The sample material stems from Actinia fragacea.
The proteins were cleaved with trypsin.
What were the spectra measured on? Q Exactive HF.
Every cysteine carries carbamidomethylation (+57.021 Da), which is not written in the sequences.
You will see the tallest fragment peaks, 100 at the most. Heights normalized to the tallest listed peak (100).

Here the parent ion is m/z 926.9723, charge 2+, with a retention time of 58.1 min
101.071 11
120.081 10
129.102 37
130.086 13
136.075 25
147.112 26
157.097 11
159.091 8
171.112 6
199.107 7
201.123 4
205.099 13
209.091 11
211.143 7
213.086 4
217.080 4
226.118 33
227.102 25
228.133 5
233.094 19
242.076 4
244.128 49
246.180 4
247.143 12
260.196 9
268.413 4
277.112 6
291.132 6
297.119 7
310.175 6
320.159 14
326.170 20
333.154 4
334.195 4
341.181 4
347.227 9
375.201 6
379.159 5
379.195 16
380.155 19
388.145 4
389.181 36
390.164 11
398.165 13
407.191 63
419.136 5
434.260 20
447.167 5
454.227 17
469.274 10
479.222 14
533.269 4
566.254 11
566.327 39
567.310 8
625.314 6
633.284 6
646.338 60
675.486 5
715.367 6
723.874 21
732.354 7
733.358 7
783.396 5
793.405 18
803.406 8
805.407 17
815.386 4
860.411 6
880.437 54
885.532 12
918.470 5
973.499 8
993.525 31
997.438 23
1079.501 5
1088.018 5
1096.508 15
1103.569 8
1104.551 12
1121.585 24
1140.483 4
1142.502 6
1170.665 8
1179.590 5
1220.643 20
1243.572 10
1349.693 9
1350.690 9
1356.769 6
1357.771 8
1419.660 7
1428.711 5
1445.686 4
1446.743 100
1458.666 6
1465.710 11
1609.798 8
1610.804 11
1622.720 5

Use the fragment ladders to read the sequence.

The neutral mass calculated from the precursor m/z 926.9723 and charge 2+ is 1851.930 Da.

y-ion series, C-terminus onward, starting at 19.018 (water plus a proton):
y1 147.112: +128.094 = K
y2 260.196: +113.084 = L/I
y3 347.227: +87.031 = S
y4 434.260: +87.033 = S
y6 646.338: +212.078 = perhaps D + P (order unknown)
y7 793.405: +147.067 = F
y8 880.437: +87.032 = S
y9 993.525: +113.088 = L/I
y10 1121.585: +128.060 = Q
y11 1220.643: +99.058 = V
y12 1349.693: +129.050 = E
y13 1446.743: +97.050 = P
y14 1609.798: +163.055 = Y
Whole peptide (MH+) minus the last y ion: 243.14 = perhaps D + K, or R + S (order unknown)

b series (read from the N-terminus; start 1.007, a proton):
b2 244.128: +243.121 = perhaps D + K, or G + W, or R + S (order unknown)
b3 407.191: +163.063 = Y
b5 633.284: +226.093 = perhaps E + P (order unknown)
b6 732.354: +99.070 = V
b7 860.411: +128.057 = Q
b8 973.499: +113.088 = L/I

These singly charged ions give only part of the sequence: <243.121>YPEVQLSF<212.078>SSLK. Mass does not tell L from I, so L stands for either.

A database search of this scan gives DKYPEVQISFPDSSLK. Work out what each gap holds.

The gap of 243.121 is DK, calculated 243.122.
The gap of 212.078 is PD, calculated 212.080.
Whole peptide: calculated 1851.925 Da, measured 1851.930.

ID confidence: 99%
Fragment assignments: immonium Q (101.071) | immonium F (120.081) | y1-H2O (129.102) | y1-NH3 (130.086) | immonium Y (136.075) | y1 (147.112) | int(IS) (201.123) | int(PD) (213.086) | b2-H2O (226.118) | b2-NH3 (227.102) | int(VQ) (228.133) | b2 (244.128) | y2 (260.196) | int(PEV) (326.170) | y3 (347.227) | a3 (379.195) | b3-H2O (389.181) | b3-NH3 (390.164) | b3 (407.191) | y4 (434.260) | int(PEVQ) (454.227) | int(PEVQI) (567.310) | b5 (633.284) | y6 (646.338) | y13-NH3 2+ (715.367) | y13 2+ (723.874) | b6 (732.354) | y7 (793.405) | y14 2+ (805.407) | b7 (860.411) | y8 (880.437) | b8 (973.499) | y9 (993.525) | y10-H2O (1103.569) | y10-NH3 (1104.551) | y10 (1121.585) | y11 (1220.643) | y12 (1349.693) | y12 iso1 (1350.690) | y13 (1446.743) | y14 (1609.798) | y14 iso1 (1610.804)